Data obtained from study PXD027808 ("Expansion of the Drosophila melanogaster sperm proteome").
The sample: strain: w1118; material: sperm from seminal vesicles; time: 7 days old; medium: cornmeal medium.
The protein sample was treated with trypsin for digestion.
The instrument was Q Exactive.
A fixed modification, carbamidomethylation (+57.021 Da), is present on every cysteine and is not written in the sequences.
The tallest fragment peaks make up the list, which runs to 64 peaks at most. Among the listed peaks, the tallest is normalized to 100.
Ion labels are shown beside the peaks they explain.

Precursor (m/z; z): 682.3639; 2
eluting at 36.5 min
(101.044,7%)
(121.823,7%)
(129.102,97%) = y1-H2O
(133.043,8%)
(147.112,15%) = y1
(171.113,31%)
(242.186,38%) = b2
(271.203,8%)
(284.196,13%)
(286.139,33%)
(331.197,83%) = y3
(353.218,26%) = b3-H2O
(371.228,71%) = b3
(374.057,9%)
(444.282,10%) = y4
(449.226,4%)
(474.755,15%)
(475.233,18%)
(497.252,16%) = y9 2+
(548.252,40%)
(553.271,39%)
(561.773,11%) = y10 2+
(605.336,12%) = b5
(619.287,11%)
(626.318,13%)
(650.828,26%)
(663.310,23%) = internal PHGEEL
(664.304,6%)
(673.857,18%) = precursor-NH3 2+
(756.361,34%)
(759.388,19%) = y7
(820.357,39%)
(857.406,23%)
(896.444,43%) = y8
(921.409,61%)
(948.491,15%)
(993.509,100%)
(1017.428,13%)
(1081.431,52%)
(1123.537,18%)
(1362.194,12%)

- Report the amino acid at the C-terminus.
  Lysine [K].

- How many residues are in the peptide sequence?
  It has 12 residues.

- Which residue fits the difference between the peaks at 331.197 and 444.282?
  The observed gap, 113.085, agrees with the residue mass of leucine or isoleucine (L/I), 113.084.

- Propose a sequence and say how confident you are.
  LKEPHGEELPSK
Confidence: 99%
Alternative assignments: none
Probably mixed in: VAICTSNAPM(+15.99)ER, 2+, precursor 682.82. Ions: 171.11 [b2] | 284.20 [b3] | 548.25 [y4] | 619.29 [y5] | 820.36 [y7] | 921.41 [y8] | 1081.43 [y9]